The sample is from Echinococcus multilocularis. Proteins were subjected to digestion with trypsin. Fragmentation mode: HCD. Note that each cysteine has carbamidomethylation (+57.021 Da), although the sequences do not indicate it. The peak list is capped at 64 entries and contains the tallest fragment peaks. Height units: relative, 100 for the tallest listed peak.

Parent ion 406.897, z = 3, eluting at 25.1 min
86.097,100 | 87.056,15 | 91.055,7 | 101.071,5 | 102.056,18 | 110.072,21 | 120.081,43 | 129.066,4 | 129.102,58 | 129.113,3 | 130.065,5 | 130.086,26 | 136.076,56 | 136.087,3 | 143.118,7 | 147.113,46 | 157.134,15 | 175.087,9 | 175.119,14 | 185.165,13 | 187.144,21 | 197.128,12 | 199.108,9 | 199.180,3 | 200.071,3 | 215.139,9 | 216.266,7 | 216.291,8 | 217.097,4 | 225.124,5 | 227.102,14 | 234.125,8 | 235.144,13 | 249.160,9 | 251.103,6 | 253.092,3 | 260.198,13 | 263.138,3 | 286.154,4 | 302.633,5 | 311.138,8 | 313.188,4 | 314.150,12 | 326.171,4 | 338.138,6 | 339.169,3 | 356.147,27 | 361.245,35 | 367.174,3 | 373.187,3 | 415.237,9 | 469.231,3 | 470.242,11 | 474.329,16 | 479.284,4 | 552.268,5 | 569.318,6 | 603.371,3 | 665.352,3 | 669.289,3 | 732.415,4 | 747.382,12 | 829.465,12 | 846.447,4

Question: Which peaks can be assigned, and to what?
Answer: 86.097 [imm. L/I] | 129.102 [y1-H2O] | 147.113 [y1] | 120.081 [imm. F] | 361.245 [y3] | 356.147 [internal-PEE] | 130.086 [y1-NH3] | 187.144 [internal-IT-CO] | 102.056 [imm. E] | 474.329 [y4] | 87.056 [a1] | 227.102 [internal-PE] | 260.198 [y2] | 829.465 [y7] | 197.128 [internal-IT-H2O] | 470.242 [b4-NH3] | 215.139 [internal-IT] | 199.108 [internal-PE-CO] | 415.237 [y7++] | 234.125 [a2] | 732.415 [y6] | 479.284 [y8++] | 603.371 [y5] | 469.231 [internal-PEEI]

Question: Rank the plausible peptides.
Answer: NFKPEEITIK
P(correct): 99%
Could also be: none